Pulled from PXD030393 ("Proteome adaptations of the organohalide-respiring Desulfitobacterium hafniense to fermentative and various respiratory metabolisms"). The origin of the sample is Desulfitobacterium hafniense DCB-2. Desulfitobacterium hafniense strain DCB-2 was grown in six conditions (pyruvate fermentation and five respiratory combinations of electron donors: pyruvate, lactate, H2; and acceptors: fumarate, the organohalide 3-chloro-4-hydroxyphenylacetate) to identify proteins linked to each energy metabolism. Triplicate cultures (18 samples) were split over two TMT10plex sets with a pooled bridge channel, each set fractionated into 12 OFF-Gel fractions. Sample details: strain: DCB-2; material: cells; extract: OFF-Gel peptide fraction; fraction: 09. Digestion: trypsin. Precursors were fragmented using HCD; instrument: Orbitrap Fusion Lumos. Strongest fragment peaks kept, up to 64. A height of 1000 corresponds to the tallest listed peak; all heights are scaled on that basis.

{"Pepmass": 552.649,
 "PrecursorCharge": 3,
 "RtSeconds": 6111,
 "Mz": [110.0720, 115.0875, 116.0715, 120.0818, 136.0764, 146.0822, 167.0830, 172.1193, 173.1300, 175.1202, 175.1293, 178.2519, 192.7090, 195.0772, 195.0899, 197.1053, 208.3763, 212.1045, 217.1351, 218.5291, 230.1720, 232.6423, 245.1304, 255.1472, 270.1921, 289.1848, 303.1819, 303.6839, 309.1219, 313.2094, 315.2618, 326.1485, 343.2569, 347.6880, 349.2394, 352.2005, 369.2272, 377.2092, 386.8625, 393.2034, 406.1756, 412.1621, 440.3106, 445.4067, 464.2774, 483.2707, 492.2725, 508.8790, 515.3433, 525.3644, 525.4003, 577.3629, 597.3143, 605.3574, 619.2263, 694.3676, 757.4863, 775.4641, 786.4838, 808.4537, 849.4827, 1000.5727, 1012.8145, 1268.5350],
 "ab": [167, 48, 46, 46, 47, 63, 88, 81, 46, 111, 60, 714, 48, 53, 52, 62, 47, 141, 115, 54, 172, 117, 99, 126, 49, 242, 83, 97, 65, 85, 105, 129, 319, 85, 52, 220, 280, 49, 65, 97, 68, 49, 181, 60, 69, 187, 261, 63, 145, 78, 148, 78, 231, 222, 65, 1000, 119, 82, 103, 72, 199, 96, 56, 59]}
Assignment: [+229.1629]-M[+31.9898]VIPFLPNNPPR 90%
Modified residues: a TMT 6/10/11-plex tag on the N-terminus and dioxidation on M1; Elemental formula: C73[13C]4H123N18[15N]O19S; Calculated monoisotopic mass: 1654.9068 Da; Intensity explained: 42%; Bond coverage: 9 of 11
Peak identities:
  175.1202 y1 +R
  369.2272 y3 +PP
  483.2707 y4 +N
  597.3143 y5 +N
  694.3676 y6 +P
  347.6880 y6++
  393.2034 b1 +[+229.1629]-M[+31.9898]
  492.2725 b2 +V
  605.3574 b3 +I
  849.4827 b5 +PF
  255.1472 y2-NH3
  352.2005 y3-NH3
  464.2774 a2
  577.3629 a3
  326.1485 internal-PNN
  120.0818 imm. F
  230.1720 tag ion